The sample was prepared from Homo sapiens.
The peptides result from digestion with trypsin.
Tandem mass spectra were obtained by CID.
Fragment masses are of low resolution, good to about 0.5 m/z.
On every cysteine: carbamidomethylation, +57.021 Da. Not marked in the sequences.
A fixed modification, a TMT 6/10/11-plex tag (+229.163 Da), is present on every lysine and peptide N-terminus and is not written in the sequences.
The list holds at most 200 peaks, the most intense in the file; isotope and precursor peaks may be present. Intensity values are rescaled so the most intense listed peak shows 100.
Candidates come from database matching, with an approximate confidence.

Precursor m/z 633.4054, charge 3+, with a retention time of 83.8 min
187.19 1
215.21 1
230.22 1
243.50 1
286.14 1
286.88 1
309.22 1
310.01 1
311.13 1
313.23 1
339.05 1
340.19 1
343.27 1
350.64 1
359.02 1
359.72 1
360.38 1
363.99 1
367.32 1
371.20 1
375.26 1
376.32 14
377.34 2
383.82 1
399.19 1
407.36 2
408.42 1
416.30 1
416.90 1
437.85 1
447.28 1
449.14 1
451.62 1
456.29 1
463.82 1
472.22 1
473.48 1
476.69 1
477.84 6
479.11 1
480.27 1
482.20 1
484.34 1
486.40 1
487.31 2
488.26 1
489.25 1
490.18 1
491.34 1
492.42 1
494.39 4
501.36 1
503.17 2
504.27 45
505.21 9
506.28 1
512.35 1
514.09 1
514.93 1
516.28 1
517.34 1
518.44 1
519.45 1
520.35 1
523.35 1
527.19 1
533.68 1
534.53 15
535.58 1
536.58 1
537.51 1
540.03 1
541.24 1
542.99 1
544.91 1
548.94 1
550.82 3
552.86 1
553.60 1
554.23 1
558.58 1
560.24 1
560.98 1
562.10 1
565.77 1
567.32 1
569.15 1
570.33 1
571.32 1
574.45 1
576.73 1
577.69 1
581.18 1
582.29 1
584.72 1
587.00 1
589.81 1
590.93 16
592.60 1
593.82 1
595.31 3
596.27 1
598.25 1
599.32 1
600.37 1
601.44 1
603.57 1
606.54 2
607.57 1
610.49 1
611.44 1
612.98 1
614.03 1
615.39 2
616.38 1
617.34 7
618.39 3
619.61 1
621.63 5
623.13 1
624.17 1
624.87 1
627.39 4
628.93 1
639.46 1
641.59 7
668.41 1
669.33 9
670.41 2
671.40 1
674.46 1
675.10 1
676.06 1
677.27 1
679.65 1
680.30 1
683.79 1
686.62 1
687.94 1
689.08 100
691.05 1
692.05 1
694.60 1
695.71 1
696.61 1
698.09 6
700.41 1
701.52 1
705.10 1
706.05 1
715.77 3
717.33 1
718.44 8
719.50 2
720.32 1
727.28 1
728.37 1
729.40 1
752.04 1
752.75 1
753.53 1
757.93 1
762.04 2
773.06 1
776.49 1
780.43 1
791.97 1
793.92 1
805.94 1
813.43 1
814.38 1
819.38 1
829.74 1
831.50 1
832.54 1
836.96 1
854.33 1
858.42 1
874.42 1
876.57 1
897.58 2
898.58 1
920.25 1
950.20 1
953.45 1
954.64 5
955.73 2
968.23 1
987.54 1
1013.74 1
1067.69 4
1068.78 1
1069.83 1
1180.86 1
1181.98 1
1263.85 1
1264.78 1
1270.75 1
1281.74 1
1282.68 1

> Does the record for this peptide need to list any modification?
No reportable modification.

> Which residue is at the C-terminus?
Lysine, symbol K.

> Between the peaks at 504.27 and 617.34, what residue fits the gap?
The spacing of 113.07 matches leucine or isoleucine (L/I), whose residue mass is 113.08.

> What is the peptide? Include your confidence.
ILNVPMGLLTIQK, probability 0.99

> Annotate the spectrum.
b11-H2O++ 689.08 | y2 504.27 | b9++ 590.93 | b8++ 534.53 | y1 376.32 | b4 669.33 | y2 M+1 505.21 | y4 718.44 | y3 617.34 | b11++ 698.09 | b7++ 477.84 | b7 954.64 | b8 1067.69 | prec-H2O+++ 627.39 | y3 M+1 618.39 | y1 M+1 377.34 | b7 M+1 955.73 | y4 M+1 719.50 | b4 M+1 670.41 | b8 M+1 1068.78

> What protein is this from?
Dedicator of cytokinesis protein 1 (DOCK1, Q14185), residues 825 to 837.

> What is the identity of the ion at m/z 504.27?
What appears at m/z 504.27 is y2, namely the last 2 residues (QK), charge 1+.

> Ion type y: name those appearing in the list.
y1, y2, y3 and y4.

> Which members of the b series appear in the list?
b4, b7, b8, b9 and b11.